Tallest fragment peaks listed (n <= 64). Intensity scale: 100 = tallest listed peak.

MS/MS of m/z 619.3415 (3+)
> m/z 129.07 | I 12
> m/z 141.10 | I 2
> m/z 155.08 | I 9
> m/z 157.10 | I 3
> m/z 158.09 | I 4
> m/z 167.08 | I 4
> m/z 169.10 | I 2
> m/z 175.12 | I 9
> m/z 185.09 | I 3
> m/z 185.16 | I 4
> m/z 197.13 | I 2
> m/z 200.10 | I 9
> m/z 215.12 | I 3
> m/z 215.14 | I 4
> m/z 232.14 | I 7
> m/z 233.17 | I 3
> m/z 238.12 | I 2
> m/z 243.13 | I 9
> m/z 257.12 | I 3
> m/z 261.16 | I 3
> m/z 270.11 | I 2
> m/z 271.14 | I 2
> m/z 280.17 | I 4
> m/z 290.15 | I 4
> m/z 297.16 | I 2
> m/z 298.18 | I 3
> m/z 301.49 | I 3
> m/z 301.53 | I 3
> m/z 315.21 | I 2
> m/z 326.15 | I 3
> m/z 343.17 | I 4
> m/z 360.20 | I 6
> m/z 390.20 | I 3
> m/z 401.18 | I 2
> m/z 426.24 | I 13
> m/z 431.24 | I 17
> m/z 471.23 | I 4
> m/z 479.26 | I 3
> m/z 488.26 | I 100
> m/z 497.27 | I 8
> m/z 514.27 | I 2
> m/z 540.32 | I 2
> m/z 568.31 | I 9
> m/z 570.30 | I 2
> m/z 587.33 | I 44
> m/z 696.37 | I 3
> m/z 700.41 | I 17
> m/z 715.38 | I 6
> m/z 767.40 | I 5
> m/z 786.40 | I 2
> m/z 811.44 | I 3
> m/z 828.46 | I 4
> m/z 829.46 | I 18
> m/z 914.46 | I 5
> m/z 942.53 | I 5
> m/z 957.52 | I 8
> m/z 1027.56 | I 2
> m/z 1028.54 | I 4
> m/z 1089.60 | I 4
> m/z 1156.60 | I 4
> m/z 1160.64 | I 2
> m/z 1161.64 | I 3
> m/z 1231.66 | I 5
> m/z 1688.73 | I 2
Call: GAAPSLQAAFLELVGAQGR [99%]
PTMs: none
Chemical formula: C82H134N24O25
Precursor mass error: +4.0 ppm
Bond coverage: 16 of 18
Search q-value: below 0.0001
Observed mass: 1855.003 Da
Stretches of unproven order: G1-A2, S5-L6
Labelled peaks:
129.07  b2
141.10  internal-AP-CO
157.10  internal-VG
158.09  y1-NH3
167.08  internal-PS-H2O
169.10  internal-AP
175.12  y1
185.09  internal-PS
200.10  b3
215.12  y2-NH3
215.14  internal-LE-CO
232.14  y2
233.17  internal-FL-CO
243.13  internal-LE
257.12  internal-GAQ
261.16  internal-FL
271.14  internal-QAA
280.17  internal-PSL-H2O
290.15  internal-AAF
297.16  b4
298.18  internal-PSL
343.17  y3-NH3
360.20  y3
390.20  internal-FLE
426.24  internal-PSLQ
431.24  y4
471.23  y5-NH3
479.26  b6-H2O
488.26  y5
497.27  b6
568.31  internal-PSLQAA
570.30  y6-NH3
587.33  y6
696.37  b8
700.41  y7
767.40  b9
811.44  y8-H2O
829.46  y8
914.46  b10
942.53  y9
1027.56  b11
1089.60  y10
1156.60  b12
1160.64  y11
1231.66  y12

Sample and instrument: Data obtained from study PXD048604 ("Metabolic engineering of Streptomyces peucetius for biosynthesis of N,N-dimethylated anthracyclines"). This sample is of Streptomyces peucetius subsp. caesius origin. Digestion: trypsin. For these measurements the instrument was Q Exactive HF and fragmentation was done by HCD.